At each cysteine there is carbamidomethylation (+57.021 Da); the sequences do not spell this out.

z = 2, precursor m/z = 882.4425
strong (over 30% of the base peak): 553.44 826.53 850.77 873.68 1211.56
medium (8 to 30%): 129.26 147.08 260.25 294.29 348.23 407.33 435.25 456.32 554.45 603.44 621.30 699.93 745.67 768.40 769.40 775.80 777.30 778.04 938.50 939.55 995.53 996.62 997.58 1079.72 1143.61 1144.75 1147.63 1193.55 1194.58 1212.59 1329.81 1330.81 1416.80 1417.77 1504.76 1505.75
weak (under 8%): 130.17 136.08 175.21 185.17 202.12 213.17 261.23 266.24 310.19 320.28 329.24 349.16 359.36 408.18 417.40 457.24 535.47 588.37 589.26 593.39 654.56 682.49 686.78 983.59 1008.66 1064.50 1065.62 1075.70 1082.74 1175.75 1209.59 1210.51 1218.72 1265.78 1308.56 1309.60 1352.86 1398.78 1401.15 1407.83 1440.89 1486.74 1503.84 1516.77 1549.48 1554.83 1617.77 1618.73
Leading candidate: (-17.03)-QVHSWM(+15.99)GLGSEPPVIK
Probability: 0.99
Formula: C80H122N20O23S; Calculated monoisotopic mass: 1762.8712 Da; Precursor mass error: -0.5 ppm; Bond coverage: 13 of 15; Neutral mass: 1762.870 Da; Order taken from the database: Q1-V2, G7-L8
Explained peaks: y1 = 147.08, y2 = 260.25, a3 = 320.28, b3 = 348.23, y3 = 359.36, a4 = 407.33, b4 = 435.25, y4 = 456.32, y4+i = 457.24, y5-H2O = 535.47, y5 = 553.44, y5+i = 554.45, a5 = 593.39, b5-H2O = 603.44, b5 = 621.30, y6 = 682.49, y13-H2O²⁺ = 699.93, b6 = 768.40, y14²⁺ = 777.30, y8 = 826.53, precursor-H2O²⁺ = 873.68, b8 = 938.50, b9 = 995.53, y10 = 996.62, y10+i = 997.58, b10-H2O = 1064.50, y11 = 1143.61, y11+i = 1144.75, b11-H2O = 1193.55, b11 = 1211.56, b11+i = 1212.59, b12 = 1308.56, b12+i = 1309.60, y12 = 1329.81, y12+i = 1330.81, y13-H2O = 1398.78, y13 = 1416.80, y13+i = 1417.77, b14-H2O = 1486.74, b14 = 1504.76, b14+i = 1505.75, b15 = 1617.77, b15+i = 1618.73

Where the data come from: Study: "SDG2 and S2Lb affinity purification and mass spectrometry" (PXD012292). Taxonomy: Arabidopsis thaliana. The sample: material: seedlings; time: 10 days old. The peptides result from digestion with trypsin. Which instrument? Orbitrap Fusion. Expect fragment mass errors of up to 0.5 m/z.